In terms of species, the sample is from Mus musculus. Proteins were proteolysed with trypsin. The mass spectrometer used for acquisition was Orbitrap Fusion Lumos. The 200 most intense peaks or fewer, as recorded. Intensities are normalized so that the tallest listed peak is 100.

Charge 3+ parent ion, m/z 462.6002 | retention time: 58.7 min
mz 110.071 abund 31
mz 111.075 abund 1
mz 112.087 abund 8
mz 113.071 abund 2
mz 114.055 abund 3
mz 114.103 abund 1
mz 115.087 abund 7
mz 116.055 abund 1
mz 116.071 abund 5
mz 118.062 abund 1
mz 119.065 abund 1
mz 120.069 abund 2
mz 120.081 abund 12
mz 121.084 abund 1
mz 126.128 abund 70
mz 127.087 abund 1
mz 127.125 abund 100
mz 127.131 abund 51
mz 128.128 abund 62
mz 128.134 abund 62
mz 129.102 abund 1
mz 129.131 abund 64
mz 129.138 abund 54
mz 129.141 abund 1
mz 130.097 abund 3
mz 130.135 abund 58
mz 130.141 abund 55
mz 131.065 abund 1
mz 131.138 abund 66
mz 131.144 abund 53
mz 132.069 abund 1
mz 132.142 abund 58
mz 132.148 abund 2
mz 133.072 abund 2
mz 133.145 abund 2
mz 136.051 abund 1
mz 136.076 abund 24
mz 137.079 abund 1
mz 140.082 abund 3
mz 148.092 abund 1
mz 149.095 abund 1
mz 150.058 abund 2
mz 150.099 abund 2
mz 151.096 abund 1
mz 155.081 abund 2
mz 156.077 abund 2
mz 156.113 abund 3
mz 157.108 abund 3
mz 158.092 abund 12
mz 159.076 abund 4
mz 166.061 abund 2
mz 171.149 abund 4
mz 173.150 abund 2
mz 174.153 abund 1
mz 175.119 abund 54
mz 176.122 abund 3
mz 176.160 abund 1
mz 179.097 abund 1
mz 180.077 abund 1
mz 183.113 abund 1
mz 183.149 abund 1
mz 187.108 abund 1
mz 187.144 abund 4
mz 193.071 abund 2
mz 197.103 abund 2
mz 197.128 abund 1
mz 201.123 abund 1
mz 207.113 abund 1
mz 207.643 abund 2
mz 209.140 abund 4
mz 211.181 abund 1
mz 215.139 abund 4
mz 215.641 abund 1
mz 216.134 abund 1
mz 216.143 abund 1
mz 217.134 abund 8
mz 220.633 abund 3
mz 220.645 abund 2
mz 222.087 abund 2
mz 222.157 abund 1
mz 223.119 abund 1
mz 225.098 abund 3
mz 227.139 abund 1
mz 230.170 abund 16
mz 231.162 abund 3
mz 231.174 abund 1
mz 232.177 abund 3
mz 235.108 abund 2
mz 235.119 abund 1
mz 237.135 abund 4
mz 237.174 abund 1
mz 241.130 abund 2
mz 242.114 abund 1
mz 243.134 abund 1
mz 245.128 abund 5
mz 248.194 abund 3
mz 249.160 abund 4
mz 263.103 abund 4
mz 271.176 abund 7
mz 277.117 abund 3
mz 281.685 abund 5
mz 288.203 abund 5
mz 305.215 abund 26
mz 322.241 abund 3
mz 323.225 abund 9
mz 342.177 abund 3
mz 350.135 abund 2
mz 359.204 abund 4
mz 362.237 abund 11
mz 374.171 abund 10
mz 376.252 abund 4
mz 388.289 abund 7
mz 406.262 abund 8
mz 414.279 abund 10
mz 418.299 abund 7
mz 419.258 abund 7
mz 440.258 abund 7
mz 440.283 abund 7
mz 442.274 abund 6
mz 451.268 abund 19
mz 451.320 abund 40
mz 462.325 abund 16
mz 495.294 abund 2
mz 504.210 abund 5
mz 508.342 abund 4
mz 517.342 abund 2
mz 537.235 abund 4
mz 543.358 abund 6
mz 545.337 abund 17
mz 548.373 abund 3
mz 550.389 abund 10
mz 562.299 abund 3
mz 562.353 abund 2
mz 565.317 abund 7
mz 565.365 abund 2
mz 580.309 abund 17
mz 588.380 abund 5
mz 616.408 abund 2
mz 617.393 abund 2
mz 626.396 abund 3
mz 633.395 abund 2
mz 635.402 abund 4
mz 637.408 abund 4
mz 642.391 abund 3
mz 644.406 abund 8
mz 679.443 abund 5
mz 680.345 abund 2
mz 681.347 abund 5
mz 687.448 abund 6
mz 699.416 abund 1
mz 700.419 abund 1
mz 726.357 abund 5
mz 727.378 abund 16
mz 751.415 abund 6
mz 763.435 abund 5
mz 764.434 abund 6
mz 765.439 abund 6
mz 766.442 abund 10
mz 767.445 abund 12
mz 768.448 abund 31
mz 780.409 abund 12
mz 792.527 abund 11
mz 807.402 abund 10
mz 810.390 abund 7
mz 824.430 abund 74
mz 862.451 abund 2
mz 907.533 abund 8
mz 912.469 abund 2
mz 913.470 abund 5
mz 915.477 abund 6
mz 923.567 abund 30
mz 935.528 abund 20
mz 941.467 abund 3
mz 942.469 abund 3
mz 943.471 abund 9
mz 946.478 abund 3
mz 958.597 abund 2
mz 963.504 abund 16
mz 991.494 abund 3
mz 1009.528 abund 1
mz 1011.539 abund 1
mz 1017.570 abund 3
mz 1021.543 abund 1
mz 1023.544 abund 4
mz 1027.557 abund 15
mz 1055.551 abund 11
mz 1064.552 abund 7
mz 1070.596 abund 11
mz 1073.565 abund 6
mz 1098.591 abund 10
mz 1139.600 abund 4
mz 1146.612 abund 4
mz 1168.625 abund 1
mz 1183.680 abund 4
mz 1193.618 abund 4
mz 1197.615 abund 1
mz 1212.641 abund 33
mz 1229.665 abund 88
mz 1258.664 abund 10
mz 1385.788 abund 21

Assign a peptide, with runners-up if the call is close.
(tmtpro)-TRPFEYLR
Assignment confidence: 99%
Other candidates: none in contention

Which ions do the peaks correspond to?
175.119	y1+
288.203	y2+
451.268	y3+
580.309	y4+
727.378	y5+
824.430	y6+
406.262	b1+
281.685	b2++
935.528	b5+
1098.591	b6+
157.108	y1-H2O+
158.092	y1-NH3+
271.176	y2-NH3+
562.299	y4-H2O+
807.402	y6-NH3+
963.504	y7-NH3+
545.337	b2-NH3+
642.391	b3-NH3+
907.533	a5+
1070.596	a6+
1385.788	parent+
374.171	int PFE
537.235	int PFEY
112.087	Imm-R-NH3
120.081	Imm-F
136.076	Imm-Y
305.215	cleaved tag
126.128	reporter
127.125	reporter
127.131	reporter
128.128	reporter
128.134	reporter
129.131	reporter
129.138	reporter
129.141	reporter
130.135	reporter
130.141	reporter
131.138	reporter
131.144	reporter
132.142	reporter
132.148	reporter
133.145	reporter
121.084	Imm-F M+1
137.079	Imm-Y M+1
176.122	y1+ M+1

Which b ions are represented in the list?
b1, b2, b5 and b6.

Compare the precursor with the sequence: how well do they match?
theoretical_mz=462.6002; error=0.0 ppm.